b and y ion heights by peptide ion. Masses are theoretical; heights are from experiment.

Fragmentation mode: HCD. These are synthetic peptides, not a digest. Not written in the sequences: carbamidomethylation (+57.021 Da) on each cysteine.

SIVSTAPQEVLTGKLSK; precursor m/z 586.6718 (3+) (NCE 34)
[147.11,50] <y(1)>
[201.12,480] <b(2)>
[234.14,90] <y(2)>
[300.19,50] <b(3)>
[347.23,70] <y(3)>
[475.32,20] <y(4)>
[532.35,110] <y(5)>
[551.83,30] <y(10)++>
[600.35,999] <y(11)++>
[633.39,160] <y(6)>
[635.87,150] <y(12)++>
[686.40,80] <y(13)++>
[729.91,160] <y(14)++>
[746.48,230] <y(7)>
[779.45,150] <y(15)++>
[845.55,150] <y(8)>
[974.59,200] <y(9)>
[1102.65,70] <y(10)>
[1199.70,430] <y(11)>
[1270.74,40] <y(12)>
[1371.78,10] <y(13)>

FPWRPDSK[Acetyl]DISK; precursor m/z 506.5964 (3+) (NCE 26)
[147.11,61] <y(1)>
[234.14,46] <y(2)>
[245.13,46] <b(2)>
[347.23,46] <y(3)>
[462.26,15] <y(4)>
[544.29,46] <y(9)++>
[586.28,61] <b(9)++>
[637.33,784] <y(10)++>
[642.82,15] <b(10)++>
[685.86,999] <y(11)++>
[719.39,31] <y(6)>
[931.47,31] <y(8)>

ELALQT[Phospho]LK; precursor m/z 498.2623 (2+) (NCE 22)
[147.11,120] <y(1)>
[243.13,250] <b(2)>
[260.20,80] <y(2)>
[314.17,90] <b(3)>
[341.68,150] <y(5)++>
[377.20,410] <y(6)++>
[433.74,70] <y(7)++>
[441.21,260] <y(3)>
[569.27,699] <y(4)>
[682.35,549] <y(5)>
[753.39,999] <y(6)>

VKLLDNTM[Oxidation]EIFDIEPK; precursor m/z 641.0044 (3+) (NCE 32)
[147.11,120] <y(1)>
[244.17,839] <y(2)>
[342.21,130] <b(6)++>
[373.21,70] <y(3)>
[392.73,40] <b(7)++>
[466.25,80] <b(8)++>
[486.29,230] <y(4)>
[530.77,90] <b(9)++>
[601.32,250] <y(5)>
[683.41,160] <b(6)>
[748.39,999] <y(6)>
[784.46,230] <b(7)>
[861.47,270] <y(7)>
[931.49,100] <b(8)>
[990.51,280] <y(8)>
[1060.53,300] <b(9)>
[1173.62,40] <b(10)>